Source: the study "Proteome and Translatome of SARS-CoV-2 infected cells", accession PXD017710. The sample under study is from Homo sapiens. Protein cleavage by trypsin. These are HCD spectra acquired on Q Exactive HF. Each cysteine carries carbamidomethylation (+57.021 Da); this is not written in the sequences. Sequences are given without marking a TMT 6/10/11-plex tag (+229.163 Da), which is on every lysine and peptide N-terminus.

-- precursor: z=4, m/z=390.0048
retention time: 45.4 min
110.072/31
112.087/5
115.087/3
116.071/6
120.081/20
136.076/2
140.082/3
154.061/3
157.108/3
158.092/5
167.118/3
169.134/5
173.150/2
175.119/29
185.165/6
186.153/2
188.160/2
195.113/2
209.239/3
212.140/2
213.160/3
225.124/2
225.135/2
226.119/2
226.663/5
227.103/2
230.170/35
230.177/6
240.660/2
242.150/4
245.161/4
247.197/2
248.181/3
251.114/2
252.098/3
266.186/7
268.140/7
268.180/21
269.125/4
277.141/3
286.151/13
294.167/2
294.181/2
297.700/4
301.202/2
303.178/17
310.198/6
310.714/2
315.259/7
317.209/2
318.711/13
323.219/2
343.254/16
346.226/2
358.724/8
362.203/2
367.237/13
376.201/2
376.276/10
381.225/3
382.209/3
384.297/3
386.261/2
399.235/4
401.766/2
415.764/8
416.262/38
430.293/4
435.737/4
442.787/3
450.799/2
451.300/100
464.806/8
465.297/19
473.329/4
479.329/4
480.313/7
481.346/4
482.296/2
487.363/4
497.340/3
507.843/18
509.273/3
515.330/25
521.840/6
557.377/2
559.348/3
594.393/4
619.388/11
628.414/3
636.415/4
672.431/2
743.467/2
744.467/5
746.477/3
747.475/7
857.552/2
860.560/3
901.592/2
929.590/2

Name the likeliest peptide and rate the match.
LHRPPVIVLQR
Confidence: 0.99

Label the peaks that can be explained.
m/z 175.119: y1
m/z 303.178: y2
m/z 416.262: y3
m/z 515.330: y4
m/z 628.414: y5
m/z 343.254: b1
m/z 480.313: b2
m/z 240.660: b2^2
m/z 636.415: b3
m/z 318.711: b3^2
m/z 367.237: b4^2
m/z 245.161: b4^3
m/z 415.764: b5^2
m/z 929.590: b6
m/z 465.297: b6^2
m/z 521.840: b7^2
m/z 157.108: y1-18
m/z 158.092: y1-17
m/z 286.151: y2-17
m/z 399.235: y3-17
m/z 619.388: b3-17
m/z 310.198: b3-17^2
m/z 358.724: b4-17^2
m/z 315.259: a1
m/z 901.592: a6
m/z 167.118: internal PP-28
m/z 185.165: internal VI-28
m/z 195.113: internal PP
m/z 213.160: internal VI
m/z 242.150: internal LQ
m/z 294.167: internal HR
m/z 294.181: internal PPV
m/z 110.072: immonium H
m/z 112.087: immonium R-17
m/z 230.170: tag ion

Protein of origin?
Serine protease HTRA1 (HTRA1, Q92743), residues 142 to 152.

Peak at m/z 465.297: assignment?
The peak at m/z 465.297 is assigned to b6^2, which represents the first 6 residues (LHRPPV), charge 2+.

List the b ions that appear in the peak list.
b1, b2, b3, b4, b5, b6 and b7.

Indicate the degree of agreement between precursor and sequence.
The error is +1.5 ppm relative to the theoretical m/z of 390.0042.